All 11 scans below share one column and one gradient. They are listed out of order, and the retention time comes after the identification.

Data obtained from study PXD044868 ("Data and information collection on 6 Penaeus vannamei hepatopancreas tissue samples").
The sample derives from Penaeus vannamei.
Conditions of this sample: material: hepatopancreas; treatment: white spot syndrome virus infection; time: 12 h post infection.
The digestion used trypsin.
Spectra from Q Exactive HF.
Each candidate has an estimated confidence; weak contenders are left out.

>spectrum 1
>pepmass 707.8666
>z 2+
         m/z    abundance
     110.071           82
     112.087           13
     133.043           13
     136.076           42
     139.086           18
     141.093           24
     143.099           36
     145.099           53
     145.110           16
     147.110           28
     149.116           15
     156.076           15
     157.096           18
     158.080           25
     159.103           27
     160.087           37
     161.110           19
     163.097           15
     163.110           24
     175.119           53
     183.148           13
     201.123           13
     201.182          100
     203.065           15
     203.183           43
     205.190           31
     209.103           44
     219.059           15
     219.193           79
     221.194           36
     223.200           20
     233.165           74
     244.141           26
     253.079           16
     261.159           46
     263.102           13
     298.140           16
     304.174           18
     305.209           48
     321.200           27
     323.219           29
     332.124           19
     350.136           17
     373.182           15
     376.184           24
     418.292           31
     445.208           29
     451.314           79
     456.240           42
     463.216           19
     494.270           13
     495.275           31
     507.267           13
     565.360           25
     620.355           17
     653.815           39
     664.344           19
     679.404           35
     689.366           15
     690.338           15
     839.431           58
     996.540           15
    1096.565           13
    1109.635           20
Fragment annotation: 451.31: y1, 233.17: a2, 839.43: y4, 305.21: intact tag, 261.16: b2, 679.40: y3, 445.21: b4-18, 565.36: y2, 376.18: b3, 463.22: b4, 332.12: int. FDS-18, 350.14: int. FDS, 133.04: C(cam) immonium
Call: LFDSIC[Carbamidomethyl]NNK[iTRAQ8plex] (99%)
tR = 32.7 min

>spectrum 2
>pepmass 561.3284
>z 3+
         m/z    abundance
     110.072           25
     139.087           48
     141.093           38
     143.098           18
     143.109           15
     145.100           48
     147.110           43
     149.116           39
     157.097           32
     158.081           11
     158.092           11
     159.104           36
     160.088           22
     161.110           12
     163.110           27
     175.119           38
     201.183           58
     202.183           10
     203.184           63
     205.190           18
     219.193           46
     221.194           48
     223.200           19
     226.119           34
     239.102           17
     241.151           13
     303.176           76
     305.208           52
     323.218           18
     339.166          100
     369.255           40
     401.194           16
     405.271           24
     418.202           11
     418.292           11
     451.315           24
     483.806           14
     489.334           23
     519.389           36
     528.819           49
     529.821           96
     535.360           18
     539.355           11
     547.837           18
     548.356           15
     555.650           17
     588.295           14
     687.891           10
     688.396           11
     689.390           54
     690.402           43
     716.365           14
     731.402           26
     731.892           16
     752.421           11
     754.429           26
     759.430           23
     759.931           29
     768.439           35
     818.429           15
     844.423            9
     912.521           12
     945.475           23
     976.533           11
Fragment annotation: 303.18: y3, 690.40: b7(2+), 369.26: b1(2+), 175.12: y1, 754.43: b9(2+), 945.48: y9, 547.84: b4(2+), 555.65: precursor-17(3+), 588.30: y6, 483.81: b3(2+), 716.37: y7, 418.20: y4, 158.09: y1-17, 844.42: y8
Call: [iTRAQ8plex]-K[iTRAQ8plex]TQQAVDAGR (99%)
tR = 18.1 min

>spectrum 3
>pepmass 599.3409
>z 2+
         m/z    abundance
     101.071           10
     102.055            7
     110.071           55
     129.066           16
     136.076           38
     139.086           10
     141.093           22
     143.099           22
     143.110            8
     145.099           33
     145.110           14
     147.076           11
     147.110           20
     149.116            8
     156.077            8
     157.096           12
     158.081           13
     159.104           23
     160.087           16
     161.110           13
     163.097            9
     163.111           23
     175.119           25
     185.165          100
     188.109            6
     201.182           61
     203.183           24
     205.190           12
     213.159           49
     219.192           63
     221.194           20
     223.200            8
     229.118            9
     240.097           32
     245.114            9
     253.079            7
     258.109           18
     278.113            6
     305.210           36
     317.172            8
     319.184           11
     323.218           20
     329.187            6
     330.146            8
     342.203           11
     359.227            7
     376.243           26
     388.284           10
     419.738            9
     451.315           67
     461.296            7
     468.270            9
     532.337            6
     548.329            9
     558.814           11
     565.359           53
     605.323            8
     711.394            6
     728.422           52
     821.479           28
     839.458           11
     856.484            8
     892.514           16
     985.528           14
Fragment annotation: 185.17: a2, 451.32: y1, 565.36: y2, 728.42: y3, 213.16: b2, 136.08: Y immonium, 305.21: intact tag, 985.53: y5, 342.20: b3, 839.46: y4-17, 101.07: Q immonium, 548.33: y2-17, 856.48: y4, 102.06: E immonium, 711.39: y3-17
Call: LVEQYNK[iTRAQ8plex] (98%)
tR = 21.9 min

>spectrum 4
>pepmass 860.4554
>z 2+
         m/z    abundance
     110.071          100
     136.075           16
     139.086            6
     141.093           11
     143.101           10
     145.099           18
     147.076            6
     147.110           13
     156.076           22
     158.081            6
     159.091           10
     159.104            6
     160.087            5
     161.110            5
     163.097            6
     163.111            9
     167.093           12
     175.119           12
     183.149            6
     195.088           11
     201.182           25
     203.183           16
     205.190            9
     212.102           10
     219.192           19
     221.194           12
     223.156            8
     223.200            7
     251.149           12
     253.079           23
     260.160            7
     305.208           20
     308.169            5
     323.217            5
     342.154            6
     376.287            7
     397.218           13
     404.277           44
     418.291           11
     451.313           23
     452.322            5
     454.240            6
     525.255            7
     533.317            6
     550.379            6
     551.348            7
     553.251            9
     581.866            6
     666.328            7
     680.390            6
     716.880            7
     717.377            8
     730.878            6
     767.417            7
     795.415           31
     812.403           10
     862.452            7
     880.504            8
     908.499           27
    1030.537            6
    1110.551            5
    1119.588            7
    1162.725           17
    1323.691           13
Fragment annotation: 110.07: H immonium, 404.28: b1, 795.42: b4, 908.50: b5, 1323.69: b9, 397.22: y3, 812.40: y7, 553.25: int. PNFGH, 880.50: a5, 551.35: b2, 767.42: a4, 1119.59: b7, 260.16: y2, 376.29: a1, 147.08: y1, 454.24: y4, 680.39: b3, 730.88: b10(2+), 342.15: int. FGH, 308.17: int. GHI
Call: [iTRAQ8plex]-VFEDLPNFGHIQ (99%)
tR = 54.2 min

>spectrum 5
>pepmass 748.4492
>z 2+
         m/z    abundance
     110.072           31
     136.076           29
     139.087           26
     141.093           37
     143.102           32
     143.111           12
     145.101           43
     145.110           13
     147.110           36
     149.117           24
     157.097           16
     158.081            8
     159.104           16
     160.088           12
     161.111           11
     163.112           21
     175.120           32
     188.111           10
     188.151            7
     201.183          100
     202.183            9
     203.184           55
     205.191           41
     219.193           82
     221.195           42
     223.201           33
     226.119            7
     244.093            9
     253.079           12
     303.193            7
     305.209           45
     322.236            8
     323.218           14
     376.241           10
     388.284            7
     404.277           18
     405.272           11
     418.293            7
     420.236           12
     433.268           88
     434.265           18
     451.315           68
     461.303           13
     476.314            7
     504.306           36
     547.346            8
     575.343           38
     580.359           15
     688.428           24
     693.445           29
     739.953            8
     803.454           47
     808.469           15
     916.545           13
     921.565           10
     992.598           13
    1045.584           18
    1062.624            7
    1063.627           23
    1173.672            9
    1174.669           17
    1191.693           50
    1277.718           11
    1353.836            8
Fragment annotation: 433.27: b1, 451.32: y1, 803.45: b5, 575.34: b3, 504.31: b2, 693.45: y3, 688.43: b4, 1063.63: y7, 1045.58: b7, 580.36: y2, 808.47: y4, 916.55: b6, 992.60: y6, 405.27: a1, 921.57: y5, 547.35: a3, 476.31: a2
Call: [iTRAQ8plex]-QAALDLEK[iTRAQ8plex] (99%)
tR = 33.0 min

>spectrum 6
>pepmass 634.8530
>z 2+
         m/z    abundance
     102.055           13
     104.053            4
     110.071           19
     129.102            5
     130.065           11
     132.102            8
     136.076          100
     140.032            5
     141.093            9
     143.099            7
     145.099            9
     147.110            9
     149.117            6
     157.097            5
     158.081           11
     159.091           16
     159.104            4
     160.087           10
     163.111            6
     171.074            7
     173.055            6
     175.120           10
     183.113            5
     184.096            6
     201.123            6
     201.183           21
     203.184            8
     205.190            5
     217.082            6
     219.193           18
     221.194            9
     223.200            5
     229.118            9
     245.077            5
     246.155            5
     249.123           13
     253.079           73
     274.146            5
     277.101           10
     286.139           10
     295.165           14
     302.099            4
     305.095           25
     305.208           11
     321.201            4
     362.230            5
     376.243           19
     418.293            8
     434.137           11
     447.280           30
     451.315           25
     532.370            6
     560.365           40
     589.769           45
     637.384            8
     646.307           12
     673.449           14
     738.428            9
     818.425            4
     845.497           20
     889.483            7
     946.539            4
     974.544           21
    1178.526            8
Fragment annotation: 136.08: Y immonium, 560.37: b3, 447.28: b2, 974.54: b7, 845.50: b6, 376.24: b1, 673.45: b4, 295.17: y2, 102.06: E immonium, 305.21: intact tag, 286.14: int. LGD, 132.10: y1, 532.37: a3, 946.54: a7
Call: [iTRAQ8plex]-AAILGDEYL (99%)
tR = 52.8 min

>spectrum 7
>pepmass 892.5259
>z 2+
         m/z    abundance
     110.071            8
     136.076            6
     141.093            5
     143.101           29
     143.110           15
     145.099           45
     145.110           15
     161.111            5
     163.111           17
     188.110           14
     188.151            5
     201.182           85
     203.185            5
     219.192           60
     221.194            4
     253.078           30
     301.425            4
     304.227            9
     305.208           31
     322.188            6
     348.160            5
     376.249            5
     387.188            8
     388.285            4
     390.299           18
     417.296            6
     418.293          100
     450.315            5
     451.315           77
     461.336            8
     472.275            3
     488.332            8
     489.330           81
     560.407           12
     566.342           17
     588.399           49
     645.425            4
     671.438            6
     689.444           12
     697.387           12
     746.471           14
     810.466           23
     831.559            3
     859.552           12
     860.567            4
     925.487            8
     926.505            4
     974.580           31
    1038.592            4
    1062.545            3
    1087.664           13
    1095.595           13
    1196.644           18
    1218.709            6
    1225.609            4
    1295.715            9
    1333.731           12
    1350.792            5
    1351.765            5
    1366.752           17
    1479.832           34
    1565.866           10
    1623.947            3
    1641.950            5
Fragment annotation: 418.29: b1, 489.33: b2, 451.32: y1, 588.40: b3, 974.58: b7, 810.47: y4, 1196.64: y8, 390.30: a1, 566.34: y2, 1366.75: y10, 746.47: b5, 1087.66: b8, 1095.60: y7, 689.44: b4, 1333.73: b10, 697.39: y3, 859.55: b6, 560.41: a3, 1295.72: y9, 461.34: a2, 925.49: y5, 387.19: int. TGLD, 671.44: b4-18, 1218.71: b9, 831.56: a6
Call: [iTRAQ8plex]-LAVTGLDLMDK[iTRAQ8plex] (99%)
tR = 51.5 min

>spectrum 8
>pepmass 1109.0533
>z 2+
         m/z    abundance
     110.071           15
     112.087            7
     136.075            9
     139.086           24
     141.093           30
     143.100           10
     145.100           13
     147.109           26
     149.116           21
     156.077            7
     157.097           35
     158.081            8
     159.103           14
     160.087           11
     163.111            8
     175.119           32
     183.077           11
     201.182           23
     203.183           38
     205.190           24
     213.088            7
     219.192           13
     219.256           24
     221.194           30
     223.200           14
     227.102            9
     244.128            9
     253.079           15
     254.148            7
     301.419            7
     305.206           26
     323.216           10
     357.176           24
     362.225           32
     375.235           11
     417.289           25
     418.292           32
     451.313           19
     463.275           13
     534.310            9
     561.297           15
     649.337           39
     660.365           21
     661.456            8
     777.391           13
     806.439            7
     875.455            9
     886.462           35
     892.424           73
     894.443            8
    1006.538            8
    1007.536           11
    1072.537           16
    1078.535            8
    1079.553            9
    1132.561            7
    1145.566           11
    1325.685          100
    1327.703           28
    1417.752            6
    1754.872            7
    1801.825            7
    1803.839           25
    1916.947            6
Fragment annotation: 1325.69: y12, 892.42: b6, 649.34: b4, 886.46: y8, 175.12: y1, 660.37: y6, 1072.54: y9, 561.30: y5, 463.28: b2, 777.39: b5, 1145.57: b9, 375.24: y3, 534.31: b3, 254.15: int. PGV, 112.09: R-17 immonium
Call: [iTRAQ8plex]-GTADQDPGVWPEVGEISR (99%)
tR = 43.5 min

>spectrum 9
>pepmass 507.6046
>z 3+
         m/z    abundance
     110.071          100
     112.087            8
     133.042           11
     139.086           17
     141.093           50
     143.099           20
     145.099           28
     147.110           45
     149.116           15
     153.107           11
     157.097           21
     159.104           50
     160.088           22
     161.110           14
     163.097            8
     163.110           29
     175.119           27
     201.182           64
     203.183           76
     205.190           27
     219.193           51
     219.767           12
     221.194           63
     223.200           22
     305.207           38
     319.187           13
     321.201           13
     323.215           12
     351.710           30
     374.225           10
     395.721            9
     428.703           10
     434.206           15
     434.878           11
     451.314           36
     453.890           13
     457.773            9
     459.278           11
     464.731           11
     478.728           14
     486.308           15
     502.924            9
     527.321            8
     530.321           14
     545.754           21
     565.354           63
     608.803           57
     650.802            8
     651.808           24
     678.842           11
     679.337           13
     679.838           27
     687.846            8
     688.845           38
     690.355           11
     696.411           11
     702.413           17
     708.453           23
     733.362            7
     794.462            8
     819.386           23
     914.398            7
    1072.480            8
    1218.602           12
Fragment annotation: 110.07: H immonium, 565.35: y3, 305.21: intact tag, 451.31: y1, 351.71: y4(2+), 819.39: b5, 702.41: y4, 530.32: b3, 478.73: b6(2+), 690.36: b4, 459.28: b2, 133.04: C(cam) immonium
Call: [iTRAQ8plex]-PGAC[Carbamidomethyl]EHGGK[iTRAQ8plex] (99%)
tR = 15.1 min

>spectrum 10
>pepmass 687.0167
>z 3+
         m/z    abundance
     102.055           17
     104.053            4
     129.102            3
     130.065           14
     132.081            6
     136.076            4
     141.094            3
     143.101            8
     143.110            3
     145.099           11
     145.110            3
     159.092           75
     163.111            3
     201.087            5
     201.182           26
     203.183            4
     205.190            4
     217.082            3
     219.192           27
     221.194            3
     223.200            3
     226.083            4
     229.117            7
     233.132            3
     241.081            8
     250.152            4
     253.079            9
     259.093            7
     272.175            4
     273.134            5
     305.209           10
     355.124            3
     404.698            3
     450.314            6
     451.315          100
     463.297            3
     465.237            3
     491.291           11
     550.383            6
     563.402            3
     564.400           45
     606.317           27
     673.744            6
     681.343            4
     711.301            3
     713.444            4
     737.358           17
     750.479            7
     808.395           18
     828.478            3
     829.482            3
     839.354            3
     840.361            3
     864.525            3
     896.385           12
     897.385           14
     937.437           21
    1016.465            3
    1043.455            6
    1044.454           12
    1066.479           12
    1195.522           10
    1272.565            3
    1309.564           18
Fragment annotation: 451.32: y1, 159.09: W immonium, 564.40: y2, 606.32: b2, 937.44: b5, 808.40: b4, 1309.56: b8, 737.36: b3, 102.06: E immonium, 1066.48: b6, 491.29: b1, 1195.52: b7, 241.08: int. EE-18, 259.09: int. EE, 750.48: y3, 201.09: int. AE, 104.05: M immonium, 681.34: precursor-17(3+), 864.53: y4, 463.30: a1
Call: [iTRAQ8plex]-WDMAEEENWIK[iTRAQ8plex] (99%)
tR = 49.7 min

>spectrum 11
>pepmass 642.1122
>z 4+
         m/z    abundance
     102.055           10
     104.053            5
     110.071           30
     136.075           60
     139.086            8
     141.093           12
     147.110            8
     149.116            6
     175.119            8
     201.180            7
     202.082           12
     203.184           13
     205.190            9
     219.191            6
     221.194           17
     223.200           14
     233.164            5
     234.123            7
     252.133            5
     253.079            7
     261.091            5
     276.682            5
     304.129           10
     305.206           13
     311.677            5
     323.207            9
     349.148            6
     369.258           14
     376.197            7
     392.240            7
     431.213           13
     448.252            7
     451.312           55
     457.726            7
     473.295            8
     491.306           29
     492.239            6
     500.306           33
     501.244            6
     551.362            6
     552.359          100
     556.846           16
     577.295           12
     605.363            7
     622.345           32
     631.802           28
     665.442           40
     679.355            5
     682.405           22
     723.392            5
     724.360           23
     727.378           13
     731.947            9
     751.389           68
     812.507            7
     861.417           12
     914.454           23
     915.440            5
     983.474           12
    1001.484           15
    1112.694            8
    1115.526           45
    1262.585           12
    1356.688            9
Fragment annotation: 500.31: b3(2+), 110.07: H immonium, 491.31: b3-18(2+), 724.36: y6, 682.41: b7(2+), 556.85: b4(2+), 369.26: b1(2+), 727.38: y13(2+), 431.21: y7(2+), 577.30: y5, 861.42: y7, 102.06: E immonium, 1356.69: y12, 731.95: b8(2+), 1112.69: b4, 175.12: y1, 448.25: y4, 252.13: int. PPG
Call: [iTRAQ8plex]-K[iTRAQ8plex]FDLPPGVLEHFETATR (99%)
tR = 47.5 min